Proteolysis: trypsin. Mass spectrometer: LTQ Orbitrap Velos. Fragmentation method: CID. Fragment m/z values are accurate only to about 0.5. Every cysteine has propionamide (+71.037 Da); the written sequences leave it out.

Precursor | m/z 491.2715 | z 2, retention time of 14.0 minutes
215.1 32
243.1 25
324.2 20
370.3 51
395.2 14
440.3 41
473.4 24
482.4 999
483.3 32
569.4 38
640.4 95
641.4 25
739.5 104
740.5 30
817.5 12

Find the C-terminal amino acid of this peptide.
K = lysine.

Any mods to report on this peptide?
No, nothing to report.

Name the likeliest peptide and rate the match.
EIVAEGHVK (confidence 0.99)

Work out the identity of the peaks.
215.1 -> a2 | 243.1 -> b2 | 324.2 -> b3-H2O | 370.3 -> y7^2+ | 395.2 -> b4-H2O | 440.3 -> y4 | 482.4 -> prec-H2O^2+ | 569.4 -> y5 | 640.4 -> y6 | 641.4 -> y6 isotope | 739.5 -> y7 | 740.5 -> y7 isotope | 817.5 -> b8-H2O

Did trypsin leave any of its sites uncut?
Zero.

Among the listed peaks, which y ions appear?
y4, y5, y6 and y7.